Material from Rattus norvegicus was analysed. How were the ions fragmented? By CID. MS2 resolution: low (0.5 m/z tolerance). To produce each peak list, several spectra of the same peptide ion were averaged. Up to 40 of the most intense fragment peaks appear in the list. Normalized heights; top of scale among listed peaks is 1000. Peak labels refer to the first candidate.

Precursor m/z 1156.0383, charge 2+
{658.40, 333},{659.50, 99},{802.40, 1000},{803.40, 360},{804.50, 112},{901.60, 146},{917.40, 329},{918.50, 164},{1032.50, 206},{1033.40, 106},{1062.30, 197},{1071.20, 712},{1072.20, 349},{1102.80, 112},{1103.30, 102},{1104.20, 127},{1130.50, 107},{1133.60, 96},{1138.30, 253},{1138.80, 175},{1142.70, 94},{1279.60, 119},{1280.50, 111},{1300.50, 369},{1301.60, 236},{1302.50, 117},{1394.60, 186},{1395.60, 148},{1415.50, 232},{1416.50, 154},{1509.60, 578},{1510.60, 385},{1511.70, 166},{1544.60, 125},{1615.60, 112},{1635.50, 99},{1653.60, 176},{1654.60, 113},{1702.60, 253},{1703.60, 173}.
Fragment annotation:
- 658.40: y5
- 802.40: y7 +GS
- 917.40: y8 +D
- 1032.50: y9 +D
- 1300.50: y11 +HM
- 1415.50: y12 +D
- 1544.60: y13 +E
- 1615.60: y14 +A
- 1702.60: y15 +S
- 901.60: y16(2+) +V
- 1071.20: y19(2+) +PLE
- 1279.60: b12
- 1394.60: b13 +D
- 1509.60: b14 +D
- 1653.60: b16 +GS
- 1130.50: b11-H2O
- 659.50: y5 13C
- 803.40: y7 13C
- 918.50: y8 13C
- 1033.40: y9 13C
- 1280.50: b12 13C
- 1301.60: y11 13C
- 1395.60: b13 13C
- 1416.50: y12 13C
- 1510.60: b14 13C
- 1654.60: b16 13C
- 1703.60: y15 13C
Assignment: GLPLEVSAEDHMDDGSPIC(cam)LR
Confidence in the match: 0.99
Modifications: carbamidomethylation on C19
Elemental formula: C96H155N27O35S2
Bond coverage: 11 of 20
Organism: Rattus norvegicus